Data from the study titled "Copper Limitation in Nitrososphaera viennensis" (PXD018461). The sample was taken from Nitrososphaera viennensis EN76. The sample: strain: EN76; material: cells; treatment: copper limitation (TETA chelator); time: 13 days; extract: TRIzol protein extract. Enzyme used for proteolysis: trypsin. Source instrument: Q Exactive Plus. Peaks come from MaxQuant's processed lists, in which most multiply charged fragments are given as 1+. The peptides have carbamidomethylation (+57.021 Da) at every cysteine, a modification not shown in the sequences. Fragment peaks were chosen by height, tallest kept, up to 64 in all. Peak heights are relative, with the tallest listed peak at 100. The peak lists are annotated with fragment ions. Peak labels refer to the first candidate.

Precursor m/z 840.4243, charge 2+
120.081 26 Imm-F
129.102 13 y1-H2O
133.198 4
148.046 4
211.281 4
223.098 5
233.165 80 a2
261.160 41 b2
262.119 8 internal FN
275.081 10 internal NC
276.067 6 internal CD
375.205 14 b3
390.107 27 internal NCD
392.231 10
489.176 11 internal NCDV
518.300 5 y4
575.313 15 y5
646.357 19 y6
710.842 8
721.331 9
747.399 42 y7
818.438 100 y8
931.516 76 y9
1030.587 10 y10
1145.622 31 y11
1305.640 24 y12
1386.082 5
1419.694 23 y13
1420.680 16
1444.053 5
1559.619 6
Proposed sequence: LFNCDVIATAGNKEK
Match probability: 99%
Monoisotopic mass: 1678.8349 Da
Error: -0.5 ppm
Cleavages seen: 10 of 14
Source protein: Putative NAD-dependent alcohol dehydrogenase (NVIE_018980, A0A060HSL0)
Taxon: Nitrososphaera viennensis
Order not fixed by the main ion series: L1-F2, N12-K15